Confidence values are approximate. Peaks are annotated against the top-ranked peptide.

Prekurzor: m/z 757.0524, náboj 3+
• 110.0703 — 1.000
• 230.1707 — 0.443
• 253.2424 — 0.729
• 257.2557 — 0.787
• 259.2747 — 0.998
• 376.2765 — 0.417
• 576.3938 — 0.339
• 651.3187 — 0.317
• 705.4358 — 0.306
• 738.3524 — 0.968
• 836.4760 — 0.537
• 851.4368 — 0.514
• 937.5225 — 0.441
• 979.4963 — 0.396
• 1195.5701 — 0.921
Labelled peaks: immonium H = 110.0703, tag ion = 230.1707, y1 = 376.2765, y3 = 576.3938, b3 = 651.3187, y4 = 705.4358, b4 = 738.3524, y5 = 836.4760, b5 = 851.4368, y6 = 937.5225, b6 = 979.4963, b8 = 1195.5701
Ranking:
1. [TMT6plex]-EYESIQSEHTMETVK[TMT6plex] - 0.99
Modifications: a TMT 6/10/11-plex tag on the N-terminus and a TMT 6/10/11-plex tag on K15
Molecular formula: C92[13C]8H159N21[15N]2O34S
Share of listed intensity explained: 72%
Cleavages seen: 10 of 14
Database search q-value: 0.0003
Protein: Neurofilament medium polypeptide (Neurofilament 3) (MGAL_10B066059, A0A8B6BJC2)
Protein positions: 399-413
Organism: Mytilus galloprovincialis
Neutral mass: 2268.135 Da

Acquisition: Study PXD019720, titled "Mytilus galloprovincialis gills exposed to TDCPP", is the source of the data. In terms of species, the sample is from Mytilus galloprovincialis. The sample: run type: fraction series; material: gills; mixed conditions: control, solvent control (acetone) and TDCPP 10 µg/L at 7 and 28 days; extract: high pH reversed-phase peptide fraction; fraction: fraction 4. The proteins had been digested by trypsin. The instrument in this experiment was LTQ Orbitrap Elite.